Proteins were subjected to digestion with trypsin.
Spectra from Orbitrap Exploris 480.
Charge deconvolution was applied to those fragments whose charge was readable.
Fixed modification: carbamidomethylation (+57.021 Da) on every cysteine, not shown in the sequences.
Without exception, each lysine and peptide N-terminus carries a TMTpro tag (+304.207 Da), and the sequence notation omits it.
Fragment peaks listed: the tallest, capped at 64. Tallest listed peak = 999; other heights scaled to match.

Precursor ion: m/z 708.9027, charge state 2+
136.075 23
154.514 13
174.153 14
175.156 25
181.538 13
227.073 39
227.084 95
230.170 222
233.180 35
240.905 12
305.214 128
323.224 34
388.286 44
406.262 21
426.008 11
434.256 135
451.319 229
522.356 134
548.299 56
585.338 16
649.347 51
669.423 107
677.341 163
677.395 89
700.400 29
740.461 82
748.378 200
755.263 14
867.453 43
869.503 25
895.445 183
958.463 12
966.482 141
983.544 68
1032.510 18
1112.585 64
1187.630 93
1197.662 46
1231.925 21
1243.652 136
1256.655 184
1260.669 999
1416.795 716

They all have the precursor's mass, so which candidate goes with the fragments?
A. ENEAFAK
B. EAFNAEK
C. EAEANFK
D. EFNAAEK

Choice A (ENEAFAK). Matching b and y ions: 12 for A, 4 for B, 4 for C and 4 for D.

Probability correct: 99%
Assignments:
ion	m/z
intact tag	305.214
a1	406.262
b1	434.256
y1	451.319
y2	522.356
b2	548.299
a3	649.347
y3	669.423
b3	677.341
y4	740.461
b4	748.378
a5	867.453
y5	869.503
b5	895.445
b6	966.482
y6	983.544
prec	1416.795